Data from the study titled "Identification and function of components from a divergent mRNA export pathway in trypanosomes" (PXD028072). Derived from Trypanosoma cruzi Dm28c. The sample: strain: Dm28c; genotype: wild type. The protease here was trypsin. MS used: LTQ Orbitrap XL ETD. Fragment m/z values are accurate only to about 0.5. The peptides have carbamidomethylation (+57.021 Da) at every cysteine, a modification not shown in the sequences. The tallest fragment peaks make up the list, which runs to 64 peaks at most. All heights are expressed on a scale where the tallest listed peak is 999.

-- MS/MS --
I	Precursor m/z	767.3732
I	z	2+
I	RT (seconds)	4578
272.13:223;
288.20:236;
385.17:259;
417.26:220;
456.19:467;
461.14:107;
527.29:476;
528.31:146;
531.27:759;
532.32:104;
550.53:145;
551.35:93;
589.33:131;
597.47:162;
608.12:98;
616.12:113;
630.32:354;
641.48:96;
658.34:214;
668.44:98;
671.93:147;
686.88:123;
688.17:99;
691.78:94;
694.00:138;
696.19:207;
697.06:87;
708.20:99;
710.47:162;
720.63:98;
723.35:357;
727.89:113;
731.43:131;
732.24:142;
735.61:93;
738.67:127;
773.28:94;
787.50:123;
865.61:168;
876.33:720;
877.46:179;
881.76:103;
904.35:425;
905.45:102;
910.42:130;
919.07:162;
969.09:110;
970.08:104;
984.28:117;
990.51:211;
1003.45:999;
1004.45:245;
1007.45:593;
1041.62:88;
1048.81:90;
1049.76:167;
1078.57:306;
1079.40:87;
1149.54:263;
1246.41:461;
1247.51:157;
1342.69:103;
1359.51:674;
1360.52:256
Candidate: (fo)-SVGLAAMDMVNEIR
Certainty: strong, 90%
Next best: none found
Modified residues: formylation on the N-terminus | Molecular formula: C63H108N18O22S2 | Theoretical neutral mass: 1532.7327 Da | Matched intensity: 65% | Cleavages seen: 11 of 13 | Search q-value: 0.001 | Protein: H(+)-exporting diphosphatase (TCDM_04844, V5BFF6) | Taxon: Trypanosoma cruzi | Neutral mass: 1532.732 Da
Peaks accounted for: b10 at 1003.45; y4 at 531.27; y7 at 876.33; b13 at 1359.51; y8 at 1007.45; b6 at 527.29; b5 at 456.19; b12 at 1246.41; b9 at 904.35; y5 at 630.32; y9 at 1078.57; y10 at 1149.54; b4 at 385.17; b13 13C at 1360.52; b10 13C at 1004.45; y2 at 288.20; b3 at 272.13; y3 at 417.26; b7 at 658.34; y7 13C at 877.46; b12 13C at 1247.51; b6 13C at 528.31; y4 13C at 532.32; b9 13C at 905.45; b8 at 773.28; y9 13C at 1079.40